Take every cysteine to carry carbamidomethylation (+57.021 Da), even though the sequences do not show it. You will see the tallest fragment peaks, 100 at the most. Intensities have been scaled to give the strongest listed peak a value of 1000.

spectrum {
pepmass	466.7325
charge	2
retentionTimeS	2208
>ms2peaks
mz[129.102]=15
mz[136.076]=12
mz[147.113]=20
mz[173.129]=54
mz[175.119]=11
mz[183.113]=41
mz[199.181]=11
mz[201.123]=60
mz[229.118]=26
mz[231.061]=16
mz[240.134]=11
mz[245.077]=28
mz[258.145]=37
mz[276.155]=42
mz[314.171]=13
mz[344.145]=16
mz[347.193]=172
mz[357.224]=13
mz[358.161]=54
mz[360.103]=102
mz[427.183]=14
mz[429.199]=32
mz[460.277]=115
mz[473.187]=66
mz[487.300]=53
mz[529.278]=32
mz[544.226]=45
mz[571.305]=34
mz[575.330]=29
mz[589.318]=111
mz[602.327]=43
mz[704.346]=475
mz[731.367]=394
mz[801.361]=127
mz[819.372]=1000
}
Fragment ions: y1 +K = 147.11, y2 +Q(+0.98) = 276.16, y3 +A = 347.19, y4 +I = 460.28, y5 +E = 589.32, y6 +D = 704.35, y7 +D = 819.37, b2 +LD = 229.12, b3 +D = 344.15, b4 +E = 473.19, y1-H2O = 129.10, y2-H2O = 258.15, y5-H2O = 571.31, y7-H2O = 801.36, a2 = 201.12, DD internal = 231.06, DE internal = 245.08, EIA internal = 314.17, DEI internal = 358.16, DDE internal = 360.10, DEIA internal = 429.20
Peptide candidates: {"LDDEIAQ(+0.98)K": 0.99}
Formula: C39H65N9O17
Calculated monoisotopic mass: 931.4498 Da
Mass error: +0.6 ppm
Bonds covered: 7 of 7
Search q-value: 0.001
Protein match: Myosin-11 (MYH11, P35749)
Location: 1099-1106
Organism: Homo sapiens
Neutral mass: 931.450 Da
Residues the ladder does not order: none

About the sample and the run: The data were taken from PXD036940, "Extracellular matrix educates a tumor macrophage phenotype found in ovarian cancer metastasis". The sample was prepared from Homo sapiens. Sample conditions: clinical group: ovarian cancer metastasis; extract: ECM enrichment, urea solubilization, trypsin digest. Proteolysis was carried out with trypsin. Source instrument: Q Exactive.